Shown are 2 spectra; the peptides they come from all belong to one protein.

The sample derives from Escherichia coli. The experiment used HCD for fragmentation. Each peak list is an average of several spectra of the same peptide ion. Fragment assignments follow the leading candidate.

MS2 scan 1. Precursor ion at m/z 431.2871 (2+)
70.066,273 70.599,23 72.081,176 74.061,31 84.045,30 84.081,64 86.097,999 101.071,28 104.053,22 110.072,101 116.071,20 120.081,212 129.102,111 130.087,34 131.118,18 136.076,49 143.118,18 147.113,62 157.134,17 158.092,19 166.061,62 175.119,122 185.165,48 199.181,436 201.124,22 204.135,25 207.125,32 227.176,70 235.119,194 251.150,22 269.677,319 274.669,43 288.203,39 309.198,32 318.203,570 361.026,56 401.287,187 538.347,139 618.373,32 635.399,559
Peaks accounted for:
- L/I immonium, 86.10
- y(5)^2, 318.20
- y(5), 635.40
- a(2), 199.18
- y(4)^2, 269.68
- P immonium, 70.07
- PH internal, 235.12
- y(3), 401.29
- y(4), 538.35
- y(1), 175.12
- H immonium, 110.07
- b(2), 227.18
- y(2), 288.20
- PH-CO internal, 207.13
- y(5)-NH3, 618.37
- HL internal, 251.15
- y(1)-NH3, 158.09
Interpretation: IIPHLIR
How sure: confident

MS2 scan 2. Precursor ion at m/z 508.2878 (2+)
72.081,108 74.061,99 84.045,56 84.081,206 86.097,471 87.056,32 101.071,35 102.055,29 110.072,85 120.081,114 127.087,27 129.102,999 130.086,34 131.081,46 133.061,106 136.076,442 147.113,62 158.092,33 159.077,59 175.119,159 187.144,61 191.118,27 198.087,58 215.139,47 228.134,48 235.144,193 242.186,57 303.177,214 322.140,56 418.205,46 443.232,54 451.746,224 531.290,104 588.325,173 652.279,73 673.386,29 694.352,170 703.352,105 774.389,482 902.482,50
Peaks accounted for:
- y(6), 774.39
- L/I immonium, 86.10
- y(7)^2, 451.75
- K-NH3 immonium, 84.08
- y(4), 588.33
- y(1), 175.12
- V immonium, 72.08
- y(5), 703.35
- b(2), 242.19
- Q-NH3 immonium, 84.05
- y(7)-NH3^2, 443.23
- y(7), 902.48
- Q immonium, 101.07
- y(1)-NH3, 158.09
Interpretation: IKADWQVR
How sure: confident

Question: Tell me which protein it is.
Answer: Protein translocase subunit SecA (secA, P10408).

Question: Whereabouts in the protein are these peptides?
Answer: IIPHLIR (242-248), IKADWQVR (537-544).

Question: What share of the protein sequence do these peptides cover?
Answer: Out of 901 residues, 15; that is 2%.